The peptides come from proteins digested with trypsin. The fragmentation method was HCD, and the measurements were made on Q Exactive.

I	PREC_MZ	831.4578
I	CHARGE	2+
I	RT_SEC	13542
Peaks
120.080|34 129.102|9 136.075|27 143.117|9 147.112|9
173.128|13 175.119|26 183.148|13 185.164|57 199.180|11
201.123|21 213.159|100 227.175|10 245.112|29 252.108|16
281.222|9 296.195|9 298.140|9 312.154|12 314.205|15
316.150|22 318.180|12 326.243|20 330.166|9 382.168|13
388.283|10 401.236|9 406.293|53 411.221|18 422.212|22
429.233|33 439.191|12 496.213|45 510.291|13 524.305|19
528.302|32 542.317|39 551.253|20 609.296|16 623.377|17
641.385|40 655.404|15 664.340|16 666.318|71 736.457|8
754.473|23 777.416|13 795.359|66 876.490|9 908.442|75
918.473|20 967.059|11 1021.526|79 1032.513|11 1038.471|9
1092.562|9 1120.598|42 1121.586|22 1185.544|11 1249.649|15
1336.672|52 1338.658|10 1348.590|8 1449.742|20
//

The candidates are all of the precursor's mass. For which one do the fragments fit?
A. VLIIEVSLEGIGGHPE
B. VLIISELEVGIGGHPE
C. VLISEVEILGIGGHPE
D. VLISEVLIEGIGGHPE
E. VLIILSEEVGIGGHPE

D fits best. In terms of matched b and y ions, the counts are 13 for A, 11 for B, 15 for C, 17 for D and 10 for E.

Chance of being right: 99%
Matched peaks:
213.159  b2
1021.526  y10
908.442  y9
666.318  y7
795.359  y8
185.164  a2
1336.672  y13
496.213  y5
1120.598  y11
641.385  b6
542.317  b5
429.233  internal ISEV
245.112  y2
754.473  b7
316.150  internal SEV
201.123  internal IS
1449.742  y14
326.243  b3
524.305  b5-H2O
623.377  b6-H2O
252.108  internal GGH
609.296  y6
314.205  internal LIS
382.168  y3
173.128  internal IS-CO
439.191  y4
312.154  internal ISE-H2O
199.180  internal LI-CO
227.175  internal LI
298.140  internal SEV-H2O
296.195  internal LIS-H2O
330.166  internal ISE
736.457  b7-H2O